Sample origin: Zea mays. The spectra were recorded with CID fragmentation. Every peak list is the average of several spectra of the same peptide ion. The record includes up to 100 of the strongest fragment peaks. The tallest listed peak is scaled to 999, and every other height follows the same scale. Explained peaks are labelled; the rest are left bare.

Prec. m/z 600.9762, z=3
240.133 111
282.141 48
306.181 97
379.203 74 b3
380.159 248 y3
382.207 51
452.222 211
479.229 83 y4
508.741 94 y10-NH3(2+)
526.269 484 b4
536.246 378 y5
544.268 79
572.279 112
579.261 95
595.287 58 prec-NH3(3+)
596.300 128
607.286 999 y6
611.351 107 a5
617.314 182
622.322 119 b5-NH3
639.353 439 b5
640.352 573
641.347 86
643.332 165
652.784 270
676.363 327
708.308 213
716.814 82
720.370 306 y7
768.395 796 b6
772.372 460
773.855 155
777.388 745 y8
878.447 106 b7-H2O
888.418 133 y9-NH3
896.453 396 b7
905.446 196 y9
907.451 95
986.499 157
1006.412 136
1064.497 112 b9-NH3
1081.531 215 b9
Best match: HIQFLEQQGIAGVSHH (almost certain)
Mods: none
Elemental formula: C80H121N25O23
Bonds covered: 11 of 15
Order not shown by the fragments: H1-Q3, S14-H16